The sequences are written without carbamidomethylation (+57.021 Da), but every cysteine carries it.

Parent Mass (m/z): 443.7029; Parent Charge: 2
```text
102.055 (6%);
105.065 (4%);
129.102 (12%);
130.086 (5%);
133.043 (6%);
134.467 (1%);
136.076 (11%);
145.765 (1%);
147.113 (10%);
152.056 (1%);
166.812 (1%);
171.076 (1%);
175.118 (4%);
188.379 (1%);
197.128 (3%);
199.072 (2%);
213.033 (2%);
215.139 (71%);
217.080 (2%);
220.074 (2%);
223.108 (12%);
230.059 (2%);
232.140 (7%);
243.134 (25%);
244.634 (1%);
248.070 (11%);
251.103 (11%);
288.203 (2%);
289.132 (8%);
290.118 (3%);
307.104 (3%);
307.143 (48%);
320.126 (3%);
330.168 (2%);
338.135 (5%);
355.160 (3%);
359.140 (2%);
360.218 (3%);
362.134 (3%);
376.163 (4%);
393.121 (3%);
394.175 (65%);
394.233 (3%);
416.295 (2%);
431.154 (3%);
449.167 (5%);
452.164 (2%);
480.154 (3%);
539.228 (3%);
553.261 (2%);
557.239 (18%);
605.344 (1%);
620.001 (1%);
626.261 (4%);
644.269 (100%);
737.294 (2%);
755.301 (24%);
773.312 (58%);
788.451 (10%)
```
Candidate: IESYSCK (confidence 0.99)
PTMs: only the fixed ones
Mass error: +1.2 ppm
Share of listed intensity explained: 87%
Neutral mass: 885.391 Da
Order not shown by the fragments: none
Annotated peaks: {"y1": 147.11, "y2": 307.14, "y3": 394.18, "y4": 557.24, "y5": 644.27, "y6": 773.31, "b2": 243.13, "b3": 330.17, "y1-H2O": 129.10, "y1-NH3": 130.09, "y2-H2O": 289.13, "y2-NH3": 290.12, "y3-H2O": 376.16, "y4-H2O": 539.23, "y5-H2O": 626.26, "y6-H2O": 755.30, "a2": 215.14, "internal ES-H2O": 199.07, "internal ES": 217.08, "internal SC-CO": 220.07, "internal SY-CO": 223.11, "internal SC-H2O": 230.06, "internal SC": 248.07, "internal SY": 251.10, "internal SYS-H2O": 320.13, "internal SYS": 338.14, "Imm-E": 102.06, "Imm-C(cam)": 133.04, "Imm-Y": 136.08}

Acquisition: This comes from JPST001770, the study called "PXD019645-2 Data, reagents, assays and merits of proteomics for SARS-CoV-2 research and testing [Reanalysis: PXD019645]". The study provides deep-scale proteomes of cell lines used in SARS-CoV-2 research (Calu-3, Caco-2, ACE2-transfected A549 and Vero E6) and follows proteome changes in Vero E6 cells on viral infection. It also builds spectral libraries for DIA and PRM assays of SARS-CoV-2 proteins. The peptides come from proteins digested with trypsin. Mass spectrometer: Orbitrap Fusion Lumos.